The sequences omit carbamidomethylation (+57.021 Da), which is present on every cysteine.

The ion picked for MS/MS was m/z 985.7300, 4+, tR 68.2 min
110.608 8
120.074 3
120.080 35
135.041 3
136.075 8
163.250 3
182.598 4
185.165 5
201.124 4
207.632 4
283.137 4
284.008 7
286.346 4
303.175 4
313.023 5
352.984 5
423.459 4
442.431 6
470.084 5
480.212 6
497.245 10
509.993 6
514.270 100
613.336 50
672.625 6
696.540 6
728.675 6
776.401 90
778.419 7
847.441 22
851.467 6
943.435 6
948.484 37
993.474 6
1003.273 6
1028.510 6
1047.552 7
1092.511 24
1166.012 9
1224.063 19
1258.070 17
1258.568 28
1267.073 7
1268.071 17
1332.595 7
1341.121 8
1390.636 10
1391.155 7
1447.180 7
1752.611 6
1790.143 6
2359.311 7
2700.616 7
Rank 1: VSYGIGDEEHDQ[Deamidated]EGRVIVAEFDSFVLVTAYVPNAGR (0.60) or VSYGIGDEEHDQEGRVIVAEFDSFVLVTAYVPNAGR via the M+1 peak (0.30)
Source protein: DNA repair nuclease/redox regulator APEX1 (APEX1, P27695)
Residues: 142-177
Organism: Homo sapiens
Peak labels (best match):
* 514.270 = y5
* 776.401 = y7
* 613.336 = y6
* 948.484 = y9
* 120.080 = imm. F
* 1258.568 = b23-H2O^2
* 847.441 = y8
* 1224.063 = b22^2
* 497.245 = y5-NH3
* 1390.636 = b25^2
* 136.075 = imm. Y
* 1341.121 = b24^2
* 1447.180 = b26^2
* 1047.552 = y10
* 1332.595 = b24-NH3^2
* 943.435 = b17^2
* 201.124 = int(VT)
* 303.175 = y3
* 283.137 = int(PNA)

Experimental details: The sample material stems from Homo sapiens. Protease: trypsin. Ion dissociation was performed by HCD.